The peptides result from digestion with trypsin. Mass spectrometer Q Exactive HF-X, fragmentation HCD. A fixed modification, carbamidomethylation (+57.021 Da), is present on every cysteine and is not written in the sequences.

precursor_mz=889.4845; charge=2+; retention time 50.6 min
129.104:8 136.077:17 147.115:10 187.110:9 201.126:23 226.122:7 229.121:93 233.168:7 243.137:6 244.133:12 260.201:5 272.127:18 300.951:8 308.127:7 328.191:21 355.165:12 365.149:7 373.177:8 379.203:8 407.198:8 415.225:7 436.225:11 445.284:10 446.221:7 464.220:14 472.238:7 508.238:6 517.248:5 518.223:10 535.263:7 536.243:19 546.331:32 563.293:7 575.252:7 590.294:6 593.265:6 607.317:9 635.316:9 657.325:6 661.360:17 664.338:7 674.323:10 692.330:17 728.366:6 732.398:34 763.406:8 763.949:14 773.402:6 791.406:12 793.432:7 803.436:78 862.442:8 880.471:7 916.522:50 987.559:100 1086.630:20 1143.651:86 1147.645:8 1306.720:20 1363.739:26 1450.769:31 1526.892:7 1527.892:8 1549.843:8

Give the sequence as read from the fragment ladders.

The precursor has m/z 889.4845 and charge 2+, which gives a neutral mass of 1776.954 Da.

Take water plus a proton (19.018) as the start and read the y series from the C-terminus:
y1 147.115: +128.097 = K
y2 260.201: +113.086 = L/I
y(n) 445.284: +185.083 = perhaps A + N, or G + Q (order unknown)
y(n) 546.331: +101.047 = T
y(n) 661.360: +115.029 = D
y(n) 732.398: +71.038 = A
y(n) 803.436: +71.038 = A
y(n) 916.522: +113.086 = L/I
y(n) 987.559: +71.037 = A
y(n) 1086.630: +99.071 = V
y(n) 1143.651: +57.021 = G
y(n) 1306.720: +163.069 = Y
y(n) 1363.739: +57.019 = G
y(n) 1450.769: +87.030 = S
y(n) 1549.843: +99.074 = V
How far from the last y ion to MH+? 228.12 = perhaps D + L/I, or E + V (order unknown)

Reading from the N-terminal end, the b series starts at a proton (1.007):
b2 229.121: +228.114 = perhaps D + L/I, or E + V (order unknown)
b3 328.191: +99.070 = V
b4 415.225: +87.034 = S
b6 635.316: +220.091 = perhaps G + Y (order unknown)
b7 692.330: +57.014 = G
b8 791.406: +99.076 = V
b9 862.442: +71.036 = A

That gives [228.114 Da]VSGYGVALAADT[185.083 Da]LK; these steps do not settle the rest. I and L are not distinguished.

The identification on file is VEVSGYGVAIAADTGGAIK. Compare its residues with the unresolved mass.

Gap 228.114 -> VE (228.111)
Gap 185.083 -> GGA (185.080)
The peptide's calculated mass is 1776.926 Da.

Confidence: 0.99
Ions assigned:
147.115: y1
260.201: y2
445.284: y5
546.331: y6
661.360: y7
732.398: y8
803.436: y9
916.522: y10
987.559: y11
1086.630: y12
1143.651: y13
1306.720: y14
1363.739: y15
1450.769: y16
1549.843: y17
229.121: b2
328.191: b3
415.225: b4
635.316: b6
692.330: b7
791.406: b8
862.442: b9
129.104: y1-H2O
674.323: b7-H2O
201.126: a2
607.317: a6
664.338: a7
763.406: a8
880.471: precursor-H2O++
187.110: VS internal
226.122: VSG-H2O internal
244.133: VSG internal
308.127: SGY internal
365.149: SGYG internal
373.177: EVSG internal
407.198: VSGY internal
136.077: imm. Y